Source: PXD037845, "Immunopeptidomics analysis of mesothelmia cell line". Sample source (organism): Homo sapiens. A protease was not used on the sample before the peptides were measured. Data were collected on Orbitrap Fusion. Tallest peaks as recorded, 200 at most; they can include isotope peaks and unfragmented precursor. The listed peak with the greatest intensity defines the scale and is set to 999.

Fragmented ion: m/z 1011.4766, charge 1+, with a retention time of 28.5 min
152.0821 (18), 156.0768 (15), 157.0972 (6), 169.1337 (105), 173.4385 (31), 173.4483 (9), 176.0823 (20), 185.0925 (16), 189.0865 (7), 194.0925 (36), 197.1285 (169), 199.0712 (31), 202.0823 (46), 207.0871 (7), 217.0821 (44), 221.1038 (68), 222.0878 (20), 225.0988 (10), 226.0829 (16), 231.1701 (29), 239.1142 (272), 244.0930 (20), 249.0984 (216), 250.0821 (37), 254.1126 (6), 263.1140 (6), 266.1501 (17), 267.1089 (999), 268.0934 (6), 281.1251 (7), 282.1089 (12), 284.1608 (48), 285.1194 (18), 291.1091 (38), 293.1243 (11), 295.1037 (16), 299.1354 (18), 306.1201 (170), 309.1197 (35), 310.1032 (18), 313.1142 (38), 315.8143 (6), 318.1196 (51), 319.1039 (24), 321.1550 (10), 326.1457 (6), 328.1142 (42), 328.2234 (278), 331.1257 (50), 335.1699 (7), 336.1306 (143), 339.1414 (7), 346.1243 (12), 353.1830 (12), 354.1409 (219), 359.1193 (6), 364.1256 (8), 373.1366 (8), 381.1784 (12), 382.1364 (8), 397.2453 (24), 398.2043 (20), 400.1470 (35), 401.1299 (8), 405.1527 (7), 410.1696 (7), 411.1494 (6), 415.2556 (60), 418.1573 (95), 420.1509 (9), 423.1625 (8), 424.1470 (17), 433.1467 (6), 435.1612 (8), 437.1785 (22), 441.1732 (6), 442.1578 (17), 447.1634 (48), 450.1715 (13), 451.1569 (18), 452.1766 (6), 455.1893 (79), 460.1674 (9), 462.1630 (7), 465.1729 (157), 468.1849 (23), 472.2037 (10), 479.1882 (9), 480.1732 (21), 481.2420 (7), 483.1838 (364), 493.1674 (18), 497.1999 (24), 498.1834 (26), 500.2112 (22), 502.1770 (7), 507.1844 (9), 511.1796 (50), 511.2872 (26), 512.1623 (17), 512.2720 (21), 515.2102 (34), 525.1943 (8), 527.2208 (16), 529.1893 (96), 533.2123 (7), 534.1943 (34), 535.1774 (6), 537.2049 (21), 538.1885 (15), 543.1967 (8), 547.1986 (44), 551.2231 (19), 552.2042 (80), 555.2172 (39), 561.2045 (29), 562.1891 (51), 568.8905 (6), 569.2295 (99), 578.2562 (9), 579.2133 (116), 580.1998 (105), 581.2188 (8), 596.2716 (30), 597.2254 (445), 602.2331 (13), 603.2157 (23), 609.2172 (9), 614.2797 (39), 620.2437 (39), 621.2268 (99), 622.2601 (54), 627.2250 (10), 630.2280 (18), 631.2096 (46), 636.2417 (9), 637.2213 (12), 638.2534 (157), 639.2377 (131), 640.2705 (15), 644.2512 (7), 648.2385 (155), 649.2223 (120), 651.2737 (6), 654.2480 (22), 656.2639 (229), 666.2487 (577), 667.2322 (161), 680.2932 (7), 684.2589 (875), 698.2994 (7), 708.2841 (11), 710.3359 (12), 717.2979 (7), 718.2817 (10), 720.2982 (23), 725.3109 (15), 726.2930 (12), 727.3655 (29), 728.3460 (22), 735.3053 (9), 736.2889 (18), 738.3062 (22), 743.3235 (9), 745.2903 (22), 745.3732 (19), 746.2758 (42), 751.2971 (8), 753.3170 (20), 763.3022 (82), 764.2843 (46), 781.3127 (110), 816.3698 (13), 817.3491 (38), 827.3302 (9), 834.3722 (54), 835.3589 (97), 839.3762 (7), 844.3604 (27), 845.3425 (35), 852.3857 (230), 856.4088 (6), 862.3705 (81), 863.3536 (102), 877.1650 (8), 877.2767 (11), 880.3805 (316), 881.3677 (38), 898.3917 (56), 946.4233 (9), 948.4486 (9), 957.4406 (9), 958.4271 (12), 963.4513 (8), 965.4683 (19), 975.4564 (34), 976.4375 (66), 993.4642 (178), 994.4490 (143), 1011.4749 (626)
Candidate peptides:
1. HESENSPVI [almost certain, 99%]
Modifications: none; Chemical formula: C42H66N12O17; Share of listed intensity explained: 67%; Bond coverage: 7 of 8; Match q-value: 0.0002; Observed mass: 1010.469 Da; Residues whose order the peaks leave open: H1-E2
Ion assignments: 157.0972 is SP-CO internal; 169.1337 is PV-CO internal; 185.0925 is SP internal; 189.0865 is ES-CO internal; 197.1285 is PV internal; 199.0712 is ES-H2O internal; 202.0823 is NS internal; 217.0821 is ES internal; 226.0829 is EN-H2O internal; 231.1701 is y2; 239.1142 is a2; 244.0930 is EN internal; 266.1501 is SPV-H2O internal; 267.1089 is b2; 281.1251 is NSP-H2O internal; 284.1608 is SPV internal; 299.1354 is NSP internal; 313.1142 is SEN-H2O internal; 326.1457 is a3; 328.1142 is ESE-H2O internal; 328.2234 is y3; 331.1257 is SEN internal; 346.1243 is ESE internal; 354.1409 is b3; 397.2453 is y4-H2O; 398.2043 is NSPV internal; 415.2556 is y4; 418.1573 is SENS internal; 455.1893 is a4; 460.1674 is ESEN internal; 465.1729 is b4-H2O; 483.1838 is b4; 511.2872 is y5-H2O; 512.2720 is y5-NH3; 569.2295 is a5; 579.2133 is b5-H2O; 580.1998 is b5-NH3; 597.2254 is b5; 656.2639 is a6; 666.2487 is b6-H2O; 667.2322 is b6-NH3; 684.2589 is b6; 727.3655 is y7-H2O; 728.3460 is y7-NH3; 745.3732 is y7; 753.3170 is a7; 763.3022 is b7-H2O; 764.2843 is b7-NH3; 781.3127 is b7; 852.3857 is a8; 856.4088 is y8-H2O; 862.3705 is b8-H2O; 863.3536 is b8-NH3; 880.3805 is b8; 993.4642 is parent-H2O; 994.4490 is parent-NH3; 1011.4749 is parent